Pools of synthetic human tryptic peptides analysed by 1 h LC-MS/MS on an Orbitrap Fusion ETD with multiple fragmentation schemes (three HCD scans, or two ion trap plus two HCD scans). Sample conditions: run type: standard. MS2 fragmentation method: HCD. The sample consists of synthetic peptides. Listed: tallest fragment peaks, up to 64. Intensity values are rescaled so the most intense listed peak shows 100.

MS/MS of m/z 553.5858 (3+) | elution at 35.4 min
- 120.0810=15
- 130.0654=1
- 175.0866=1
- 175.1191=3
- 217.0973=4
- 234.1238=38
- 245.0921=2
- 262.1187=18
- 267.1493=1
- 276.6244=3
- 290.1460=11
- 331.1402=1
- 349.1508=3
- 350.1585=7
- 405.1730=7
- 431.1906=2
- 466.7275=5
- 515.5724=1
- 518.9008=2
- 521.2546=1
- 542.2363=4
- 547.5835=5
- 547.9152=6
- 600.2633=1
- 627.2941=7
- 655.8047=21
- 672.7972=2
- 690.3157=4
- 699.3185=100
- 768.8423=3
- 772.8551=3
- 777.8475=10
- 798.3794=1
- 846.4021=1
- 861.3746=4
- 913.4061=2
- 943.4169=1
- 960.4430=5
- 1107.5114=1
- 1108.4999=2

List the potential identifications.
NFSGPDKDVFFDDR (confidence 0.99)

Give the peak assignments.
120.08: immonium F
175.12: y1
234.12: a2
245.09: b2-NH3
262.12: b2
276.62: y4²⁺
290.15: y2
331.14: b3-H2O
349.15: b3
350.16: y5²⁺
405.17: y3
431.19: b8²⁺
515.57: y13³⁺
521.25: y8²⁺
547.58: prec-H2O³⁺
547.92: prec-NH3³⁺
627.29: y10²⁺
655.80: y11²⁺
690.32: y12-H2O²⁺
772.86: y13²⁺
798.38: y6
861.37: b8
913.41: y7
943.42: b9-NH3
960.44: b9
1107.51: b10